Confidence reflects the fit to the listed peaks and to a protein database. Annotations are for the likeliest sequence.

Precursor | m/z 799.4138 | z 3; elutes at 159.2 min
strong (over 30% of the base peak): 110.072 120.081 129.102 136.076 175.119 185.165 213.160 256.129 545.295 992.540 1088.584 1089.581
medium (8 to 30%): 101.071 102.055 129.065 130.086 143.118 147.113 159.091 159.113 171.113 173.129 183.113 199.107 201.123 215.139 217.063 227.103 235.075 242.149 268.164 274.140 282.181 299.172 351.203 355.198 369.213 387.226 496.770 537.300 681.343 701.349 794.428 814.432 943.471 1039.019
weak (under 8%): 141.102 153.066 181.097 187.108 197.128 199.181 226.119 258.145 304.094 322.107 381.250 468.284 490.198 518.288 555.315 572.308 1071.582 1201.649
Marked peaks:
y1 +K: 147.113
y4 +ELE: 518.288
y5 +Y: 681.343
y6 +L: 794.428
y8 +PT: 992.540
y8++: 496.770
y9 +P: 1089.581
y9++: 545.295
b2 +VI: 213.160
b4 +SS: 387.226
y1-H2O: 129.102
y1-NH3: 130.086
y2-H2O: 258.145
y9-H2O: 1071.582
b3-H2O: 282.181
b4-H2O: 369.213
b5-H2O: 468.284
a2: 185.165
internal SV-CO: 159.113
internal PT-CO: 171.113
internal IS-CO: 173.129
internal PT-H2O: 181.097
internal IS-H2O: 183.113
internal SV: 187.108
internal TL-H2O: 197.128
internal PT: 199.107
internal IS: 201.123
internal TL: 215.139
internal SM[Oxidation]-H2O: 217.063
internal SM[Oxidation]: 235.075
internal SSV-H2O: 256.129
internal SSV: 274.140
internal SM[Oxidation]S-H2O: 304.094
internal SM[Oxidation]S: 322.107
internal PPTLY: 572.308
internal PPTLYE: 701.349
E immonium: 102.055
Y immonium: 136.076
Top hit: VISSVISVSM[Oxidation]SSNPPTLYELEK
P(correct): 90%
Mods: oxidation on M10 | Molecular formula: C105H174N24O37S | Error: +0.1 ppm | Observed mass: 2395.220 Da | Residues the ladder does not order: V1-I2, V5-N13, P15-T16, E19-E21

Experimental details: The sample comes from Homo sapiens. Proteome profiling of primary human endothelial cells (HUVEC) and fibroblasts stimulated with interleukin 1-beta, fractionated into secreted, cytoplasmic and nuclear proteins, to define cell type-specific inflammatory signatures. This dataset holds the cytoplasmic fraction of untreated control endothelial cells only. The sample: strain: HUVEC (primary human umbilical vein endothelial cells); material: endothelial cells; extract: cytoplasmic protein fraction; treatment: untreated control; method: Q Exactive, data-dependent acquisition, label-free. Cleaved with trypsin. These are HCD spectra.